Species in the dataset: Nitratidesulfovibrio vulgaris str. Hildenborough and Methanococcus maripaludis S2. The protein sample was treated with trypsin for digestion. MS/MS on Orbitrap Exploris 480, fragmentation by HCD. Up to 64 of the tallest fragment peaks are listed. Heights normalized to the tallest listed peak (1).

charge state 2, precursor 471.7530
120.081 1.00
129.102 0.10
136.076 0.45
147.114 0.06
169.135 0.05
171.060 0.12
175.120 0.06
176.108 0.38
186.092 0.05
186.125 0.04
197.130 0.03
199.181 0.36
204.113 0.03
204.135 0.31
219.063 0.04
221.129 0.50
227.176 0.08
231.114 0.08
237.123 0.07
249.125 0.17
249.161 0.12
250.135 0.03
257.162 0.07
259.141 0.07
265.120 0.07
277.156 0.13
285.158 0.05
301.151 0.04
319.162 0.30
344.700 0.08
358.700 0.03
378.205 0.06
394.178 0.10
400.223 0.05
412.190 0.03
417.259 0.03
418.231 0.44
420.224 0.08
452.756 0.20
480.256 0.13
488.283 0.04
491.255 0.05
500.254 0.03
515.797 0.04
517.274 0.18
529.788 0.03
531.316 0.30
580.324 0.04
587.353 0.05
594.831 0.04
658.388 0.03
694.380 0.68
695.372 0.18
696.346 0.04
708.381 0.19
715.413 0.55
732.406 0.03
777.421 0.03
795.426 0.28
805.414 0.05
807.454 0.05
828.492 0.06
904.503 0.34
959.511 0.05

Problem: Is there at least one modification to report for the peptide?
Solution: No reportable modification.

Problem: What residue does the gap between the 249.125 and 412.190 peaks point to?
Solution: Taking the difference yields 163.065, in agreement with tyrosine (Y), residue mass 163.063.

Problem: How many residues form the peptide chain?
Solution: Peptide length = 8 residues.

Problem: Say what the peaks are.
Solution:
147.114 → y1 +K
204.135 → y2 +G
319.162 → y3 +D
418.231 → y4 +V
531.316 → y5 +I
694.380 → y6 +Y
795.426 → y7 +T
249.125 → b2 +FT
412.190 → b3 +Y
129.102 → y1-H2O
186.125 → y2-H2O
301.151 → y3-H2O
400.223 → y4-H2O
777.421 → y7-H2O
231.114 → b2-H2O
394.178 → b3-H2O
221.129 → a2
237.123 → int. TY-CO
249.161 → int. YI-CO
265.120 → int. TY
277.156 → int. YI
378.205 → int. TYI
491.255 → int. YIVD
120.081 → F immonium
136.076 → Y immonium

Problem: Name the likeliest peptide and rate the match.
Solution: FTYIVDGK
Confidence: firm
Alternative assignments: nothing close
Likely interfering peptide: IIGAVEIAR (2+), giving y1 175.120, b2 227.176, y4 488.283, y5 587.353, y6 658.388, y7 715.413, y8 828.492